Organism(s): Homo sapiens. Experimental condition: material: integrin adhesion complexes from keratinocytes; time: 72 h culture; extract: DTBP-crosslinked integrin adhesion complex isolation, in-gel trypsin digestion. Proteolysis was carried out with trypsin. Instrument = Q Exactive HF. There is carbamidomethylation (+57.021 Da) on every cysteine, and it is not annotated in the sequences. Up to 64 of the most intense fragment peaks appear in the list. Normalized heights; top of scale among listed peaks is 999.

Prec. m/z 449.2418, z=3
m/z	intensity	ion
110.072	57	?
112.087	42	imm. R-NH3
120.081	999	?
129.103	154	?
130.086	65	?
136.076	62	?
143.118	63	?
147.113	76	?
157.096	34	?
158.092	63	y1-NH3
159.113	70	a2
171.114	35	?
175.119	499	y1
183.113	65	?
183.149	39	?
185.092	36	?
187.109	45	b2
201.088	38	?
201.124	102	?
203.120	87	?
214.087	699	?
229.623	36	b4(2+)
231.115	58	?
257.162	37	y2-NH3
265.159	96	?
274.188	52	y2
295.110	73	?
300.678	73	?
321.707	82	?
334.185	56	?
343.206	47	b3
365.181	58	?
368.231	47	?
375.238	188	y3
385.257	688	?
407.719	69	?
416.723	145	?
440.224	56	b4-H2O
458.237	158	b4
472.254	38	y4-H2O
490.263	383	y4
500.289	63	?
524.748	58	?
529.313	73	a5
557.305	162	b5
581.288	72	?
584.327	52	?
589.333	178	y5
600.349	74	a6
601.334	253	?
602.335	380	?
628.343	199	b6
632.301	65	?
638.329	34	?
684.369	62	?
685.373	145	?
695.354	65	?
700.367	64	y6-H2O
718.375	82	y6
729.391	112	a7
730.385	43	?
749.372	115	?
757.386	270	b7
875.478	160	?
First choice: SVRDVAEVDTVR
Conf.: confident, 99%
Formula: C55H96N18O21 | Intensity explained: 34% | Bond coverage: 10 of 11 | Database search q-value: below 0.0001 | Source protein: Plectin (PLEC, Q15149) | Taxon: Homo sapiens | Measured neutral mass: 1344.704 Da | Order taken from the database: S1-V2